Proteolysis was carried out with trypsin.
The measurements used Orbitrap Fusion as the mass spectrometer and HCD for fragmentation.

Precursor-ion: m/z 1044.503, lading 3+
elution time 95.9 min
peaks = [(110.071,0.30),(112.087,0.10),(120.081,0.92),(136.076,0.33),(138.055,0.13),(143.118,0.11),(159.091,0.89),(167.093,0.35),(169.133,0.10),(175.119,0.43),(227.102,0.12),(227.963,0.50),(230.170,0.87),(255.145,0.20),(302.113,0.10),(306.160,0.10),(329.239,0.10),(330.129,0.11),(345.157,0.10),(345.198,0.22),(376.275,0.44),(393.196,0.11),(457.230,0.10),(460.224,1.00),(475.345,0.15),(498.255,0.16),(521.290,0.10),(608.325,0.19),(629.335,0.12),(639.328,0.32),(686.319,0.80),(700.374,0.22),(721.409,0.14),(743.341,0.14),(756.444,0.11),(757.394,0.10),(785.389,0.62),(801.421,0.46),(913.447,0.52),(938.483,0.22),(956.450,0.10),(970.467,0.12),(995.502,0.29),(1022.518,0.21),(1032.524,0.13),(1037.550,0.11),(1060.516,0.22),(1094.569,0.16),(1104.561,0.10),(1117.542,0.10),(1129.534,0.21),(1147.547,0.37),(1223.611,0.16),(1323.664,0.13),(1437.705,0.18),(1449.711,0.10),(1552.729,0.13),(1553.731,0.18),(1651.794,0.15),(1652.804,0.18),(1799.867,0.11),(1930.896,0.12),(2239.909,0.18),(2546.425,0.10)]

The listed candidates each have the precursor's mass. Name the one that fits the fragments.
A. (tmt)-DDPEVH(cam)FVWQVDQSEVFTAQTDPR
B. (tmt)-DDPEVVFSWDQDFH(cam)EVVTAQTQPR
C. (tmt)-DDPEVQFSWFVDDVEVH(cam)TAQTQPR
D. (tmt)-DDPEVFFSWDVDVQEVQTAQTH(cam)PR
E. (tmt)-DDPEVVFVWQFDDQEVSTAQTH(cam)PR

(tmt)-DDPEVQFSWFVDDVEVH(cam)TAQTQPR, labeled C.

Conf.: fairly high
Labelled peaks:
- imm. H, 110.07
- imm. R-NH3, 112.09
- imm. F, 120.08
- imm. W, 159.09
- y1, 175.12
- PE internal, 227.10
- intact tag, 230.17
- y2-NH3, 255.15
- VDD internal, 330.13
- b1, 345.20
- b2, 460.22
- y8²⁺, 498.26
- y5, 629.34
- b4, 686.32
- y6, 700.37
- a5, 757.39
- b5, 785.39
- y7, 801.42
- b6, 913.45
- y8, 995.50
- a7, 1032.52
- b7, 1060.52
- y9, 1094.57
- b8-H2O, 1129.53
- b8, 1147.55
- y10, 1223.61
- y12, 1437.71
- y13, 1552.73
- y13 isotope, 1553.73
- y14, 1651.79
- y14 isotope, 1652.80